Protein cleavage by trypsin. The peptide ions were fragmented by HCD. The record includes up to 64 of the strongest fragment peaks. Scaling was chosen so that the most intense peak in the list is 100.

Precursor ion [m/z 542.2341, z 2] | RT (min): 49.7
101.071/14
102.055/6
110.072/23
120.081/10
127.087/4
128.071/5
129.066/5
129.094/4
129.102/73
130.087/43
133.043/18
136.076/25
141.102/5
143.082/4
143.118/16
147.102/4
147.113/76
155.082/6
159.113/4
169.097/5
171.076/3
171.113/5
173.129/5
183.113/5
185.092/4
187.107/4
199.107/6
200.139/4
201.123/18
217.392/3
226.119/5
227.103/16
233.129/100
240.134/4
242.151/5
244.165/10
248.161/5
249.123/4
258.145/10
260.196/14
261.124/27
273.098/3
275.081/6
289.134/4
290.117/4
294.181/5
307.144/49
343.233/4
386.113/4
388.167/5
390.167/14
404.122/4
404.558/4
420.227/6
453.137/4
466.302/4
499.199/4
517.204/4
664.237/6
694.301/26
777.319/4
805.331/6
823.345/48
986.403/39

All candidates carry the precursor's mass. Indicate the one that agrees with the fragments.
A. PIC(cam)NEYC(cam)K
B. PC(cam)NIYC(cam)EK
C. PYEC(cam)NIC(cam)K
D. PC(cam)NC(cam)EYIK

C, namely PYEC(cam)NIC(cam)K. How many b and y ions does each candidate match? 4 for A, 2 for B, 10 for C and 3 for D.

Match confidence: firm, 99%
Peak identities: 233.13 (a2), 147.11 (y1), 129.10 (y1-H2O), 307.14 (y2), 823.35 (y6), 130.09 (y1-NH3), 986.40 (y7), 261.12 (b2), 694.30 (y5), 136.08 (imm(Y)), 133.04 (imm(C(cam))), 390.17 (b3), 805.33 (y6-H2O), 420.23 (y3), 102.06 (imm(E)), 275.08 (int. C(cam)N), 664.24 (b5), 388.17 (int. C(cam)NI), 290.12 (y2-NH3), 386.11 (int. EC(cam)N-H2O), 289.13 (y2-H2O), 777.32 (b6), 404.12 (int. EC(cam)N), 517.20 (int. EC(cam)NI)